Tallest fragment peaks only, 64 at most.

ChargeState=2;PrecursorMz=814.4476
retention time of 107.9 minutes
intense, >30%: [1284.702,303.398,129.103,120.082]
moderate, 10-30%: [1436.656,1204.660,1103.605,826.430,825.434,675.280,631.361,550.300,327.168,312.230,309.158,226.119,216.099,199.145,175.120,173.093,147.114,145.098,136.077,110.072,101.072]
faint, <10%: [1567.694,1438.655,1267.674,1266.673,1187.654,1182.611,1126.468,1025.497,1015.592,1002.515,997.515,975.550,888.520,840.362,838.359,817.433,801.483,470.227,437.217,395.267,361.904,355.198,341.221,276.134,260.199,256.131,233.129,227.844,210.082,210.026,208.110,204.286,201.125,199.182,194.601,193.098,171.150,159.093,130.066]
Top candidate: TNKPGDSLAIQGWIK
How sure: 99%
Chemical formula: C73H118N20O22
Calculated monoisotopic mass: 1626.8730 Da
Mass error: +4.7 ppm
Share of listed intensity explained: 37%
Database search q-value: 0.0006
From protein: asparagine--tRNA ligase (AsnRS-m, Q7JZR5)
Precursor neutral mass: 1626.881 Da
Fragment annotation:
- y1-H2O, 129.103
- y12, 1284.702
- b2, 216.099
- imm. Q, 101.072
- y1, 147.114
- y5, 631.361
- b3-NH3, 327.168
- imm. W, 159.093
- y11, 1187.654
- y9, 1015.592
- y2, 260.199
- y12-NH3, 1267.674
- b12, 1182.611
- int PGDSL, 470.227

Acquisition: The specimen is from Drosophila melanogaster. The study maps mitochondrial protein methylation in Drosophila larvae using stable isotope labelling of amino acids in flies (methyl-SILAF) on holidic food. These runs appear to test whether folate species contribute methyl groups to proteins: larvae were fed heavy-labelled serine and total lysates were compared with a background run. Proteolysis: trypsin. MS/MS fragmentation: HCD.